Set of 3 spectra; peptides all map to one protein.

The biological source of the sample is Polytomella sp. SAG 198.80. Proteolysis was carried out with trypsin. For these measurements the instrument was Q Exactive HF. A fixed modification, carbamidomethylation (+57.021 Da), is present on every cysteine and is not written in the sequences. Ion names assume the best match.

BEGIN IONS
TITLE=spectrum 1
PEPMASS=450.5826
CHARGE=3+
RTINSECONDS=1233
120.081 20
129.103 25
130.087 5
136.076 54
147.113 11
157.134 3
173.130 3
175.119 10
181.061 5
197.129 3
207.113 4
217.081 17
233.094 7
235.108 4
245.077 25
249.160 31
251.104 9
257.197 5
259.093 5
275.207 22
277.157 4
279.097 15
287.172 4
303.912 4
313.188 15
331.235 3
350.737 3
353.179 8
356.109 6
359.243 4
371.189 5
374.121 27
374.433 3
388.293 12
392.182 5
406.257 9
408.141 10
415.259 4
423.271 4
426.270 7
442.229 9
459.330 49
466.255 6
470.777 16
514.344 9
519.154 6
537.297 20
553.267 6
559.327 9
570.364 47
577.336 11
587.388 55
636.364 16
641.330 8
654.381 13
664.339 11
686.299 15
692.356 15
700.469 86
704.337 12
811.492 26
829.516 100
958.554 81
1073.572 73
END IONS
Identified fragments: [(129.103, "y1-H2O"), (130.087, "y1-NH3"), (136.076, "Imm-Y"), (147.113, "y1"), (217.081, "int DE-CO"), (245.077, "int DE"), (249.160, "a2"), (251.104, "int YD-CO"), (257.197, "y2-H2O"), (259.093, "int EE"), (275.207, "y2"), (277.157, "b2"), (279.097, "int YD"), (313.188, "int LQA"), (350.737, "y6 2+"), (356.109, "int DEE-H2O"), (374.121, "int DEE"), (388.293, "y3"), (392.182, "b3"), (406.257, "y7-H2O 2+"), (408.141, "int YDE"), (415.259, "y7 2+"), (426.270, "int LQAL"), (442.229, "int ELQA"), (459.330, "y4"), (470.777, "y8-H2O 2+"), (537.297, "y9 2+"), (570.364, "y5-NH3"), (587.388, "y5"), (700.469, "y6"), (811.492, "y7-H2O"), (829.516, "y7"), (958.554, "y8"), (1073.572, "y9")]
Best match: LYDEELQALKK (near certain)

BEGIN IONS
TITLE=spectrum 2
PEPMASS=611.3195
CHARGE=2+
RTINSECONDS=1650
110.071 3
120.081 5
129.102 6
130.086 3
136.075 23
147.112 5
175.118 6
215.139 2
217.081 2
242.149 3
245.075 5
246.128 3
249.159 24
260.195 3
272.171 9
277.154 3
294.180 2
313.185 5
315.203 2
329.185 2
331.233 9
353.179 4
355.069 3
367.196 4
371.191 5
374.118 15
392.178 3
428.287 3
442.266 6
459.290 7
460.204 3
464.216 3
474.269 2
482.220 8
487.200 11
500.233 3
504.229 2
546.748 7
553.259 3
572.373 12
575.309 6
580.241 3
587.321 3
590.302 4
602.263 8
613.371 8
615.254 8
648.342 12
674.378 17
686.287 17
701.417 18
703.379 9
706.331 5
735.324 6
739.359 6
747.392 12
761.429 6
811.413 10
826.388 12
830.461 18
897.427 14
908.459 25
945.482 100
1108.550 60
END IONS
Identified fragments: [(129.102, "y1-H2O"), (130.086, "y1-NH3"), (136.075, "Imm-Y"), (147.112, "y1"), (217.081, "int DE-CO"), (242.149, "int LQ"), (245.075, "int DE"), (249.159, "a2"), (260.195, "y2"), (277.154, "b2"), (313.185, "int LQA"), (331.233, "y3"), (353.179, "int ELQ-H2O"), (371.191, "int ELQ"), (374.118, "int DEE"), (392.178, "b3"), (442.266, "y4-NH3"), (459.290, "y4"), (487.200, "int DEEL"), (500.233, "int EELQ"), (572.373, "y5"), (701.417, "y6"), (830.461, "y7"), (945.482, "y8"), (1108.550, "y9")]
Best match: LYDEELQALK (near certain)
Likely also present: HPNLQIIAGNVVTGAQAK/3 at m/z 611.01, with y5 474.269, y6 575.309, b5 590.302, y7 674.378

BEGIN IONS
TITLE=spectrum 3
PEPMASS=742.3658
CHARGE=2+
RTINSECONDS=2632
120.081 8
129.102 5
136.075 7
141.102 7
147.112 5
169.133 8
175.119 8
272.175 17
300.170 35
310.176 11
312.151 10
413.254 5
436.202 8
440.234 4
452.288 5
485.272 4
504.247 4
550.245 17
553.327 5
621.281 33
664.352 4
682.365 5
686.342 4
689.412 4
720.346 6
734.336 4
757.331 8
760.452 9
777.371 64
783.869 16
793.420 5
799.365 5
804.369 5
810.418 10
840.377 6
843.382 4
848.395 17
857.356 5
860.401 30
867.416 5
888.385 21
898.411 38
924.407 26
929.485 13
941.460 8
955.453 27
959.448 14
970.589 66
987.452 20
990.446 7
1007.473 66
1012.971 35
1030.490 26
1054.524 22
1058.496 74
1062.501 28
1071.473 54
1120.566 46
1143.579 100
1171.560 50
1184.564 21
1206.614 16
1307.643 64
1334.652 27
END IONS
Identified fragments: [(120.081, "Imm-F"), (129.102, "y1-H2O"), (147.112, "y1"), (272.175, "a2"), (300.170, "b2"), (413.254, "b3"), (436.202, "y4"), (550.245, "y5"), (621.281, "y6"), (720.346, "y7"), (777.371, "y8"), (924.407, "y9"), (1007.473, "y10-CH4SO"), (1071.473, "y10"), (1120.566, "y11-CH4SO"), (1184.564, "y11")]
Best match: LWLFM(ox)GVANSDSK (near certain)

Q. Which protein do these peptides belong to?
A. ferredoxin--NADP(+) reductase (PPAR00522_LOCUS18055, A0A7S0YNY5, Polytomella parva).

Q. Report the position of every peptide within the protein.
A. LWLFMGVANSDSK (233-245), LYDEELQALK (246-255), LYDEELQALKK (246-256).

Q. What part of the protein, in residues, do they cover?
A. The peptides cover 24 of the 348 residues, i.e. 7%.